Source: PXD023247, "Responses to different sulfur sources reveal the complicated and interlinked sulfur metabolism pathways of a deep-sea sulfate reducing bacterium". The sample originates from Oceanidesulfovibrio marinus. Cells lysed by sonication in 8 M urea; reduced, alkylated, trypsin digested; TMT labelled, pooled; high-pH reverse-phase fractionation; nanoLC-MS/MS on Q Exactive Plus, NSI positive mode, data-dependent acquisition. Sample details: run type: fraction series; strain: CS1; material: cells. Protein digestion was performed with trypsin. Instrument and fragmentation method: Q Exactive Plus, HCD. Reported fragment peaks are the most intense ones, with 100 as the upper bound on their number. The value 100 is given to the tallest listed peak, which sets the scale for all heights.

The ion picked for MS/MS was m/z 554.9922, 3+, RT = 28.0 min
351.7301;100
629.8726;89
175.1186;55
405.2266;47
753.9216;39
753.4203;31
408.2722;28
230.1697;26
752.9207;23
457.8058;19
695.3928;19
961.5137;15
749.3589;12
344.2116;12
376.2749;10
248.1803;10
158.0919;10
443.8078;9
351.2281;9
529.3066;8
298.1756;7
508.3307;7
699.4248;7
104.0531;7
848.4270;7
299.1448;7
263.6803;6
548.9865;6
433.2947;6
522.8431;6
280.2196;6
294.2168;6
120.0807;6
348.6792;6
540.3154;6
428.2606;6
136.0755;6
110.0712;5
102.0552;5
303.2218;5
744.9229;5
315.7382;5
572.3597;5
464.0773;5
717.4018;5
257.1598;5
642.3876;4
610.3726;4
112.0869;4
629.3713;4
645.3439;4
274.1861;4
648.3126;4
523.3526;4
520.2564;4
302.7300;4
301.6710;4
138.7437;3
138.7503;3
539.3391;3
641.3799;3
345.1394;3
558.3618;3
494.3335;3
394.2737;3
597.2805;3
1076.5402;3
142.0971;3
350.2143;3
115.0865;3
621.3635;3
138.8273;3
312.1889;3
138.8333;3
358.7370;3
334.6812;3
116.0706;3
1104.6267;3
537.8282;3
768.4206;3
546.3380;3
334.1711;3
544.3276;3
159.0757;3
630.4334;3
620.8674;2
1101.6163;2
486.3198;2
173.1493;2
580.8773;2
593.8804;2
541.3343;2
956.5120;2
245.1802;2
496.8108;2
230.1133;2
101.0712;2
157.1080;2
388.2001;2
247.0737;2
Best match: (+229.16)-K(+229.16)DLVTQDMVR
Confidence: 99%
Not ruled out: none found
Molecular formula: C66[13C]8H129N17[15N]2O21S
Mass error: +0.4 ppm
Backbone bonds with an ion: 9 of 9
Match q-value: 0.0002
Observed mass: 1661.955 Da
Assignments:
  101.0712 imm Q
  104.0531 imm M
  112.0869 imm R-NH3
  157.1080 y1-H2O
  158.0919 y1-NH3
  175.1186 y1
  230.1133 int TQ
  230.1697 whole tag
  247.0737 int DM
  257.1598 y2-NH3
  274.1861 y2
  294.2168 b1^2
  345.1394 int TQD
  351.7301 b2^2
  388.2001 y3-NH3
  405.2266 y3
  408.2722 b3^2
  457.8058 b4^2
  508.3307 b5^2
  520.2564 y4
  548.9865 precursor-H2O^3
  572.3597 b6^2
  620.8674 b7-H2O^2
  621.3635 b7-NH3^2
  629.8726 b7^2
  648.3126 y5
  695.3928 b8^2
  744.9229 b9^2
  749.3589 y6
  848.4270 y7
  961.5137 y8
  1076.5402 y9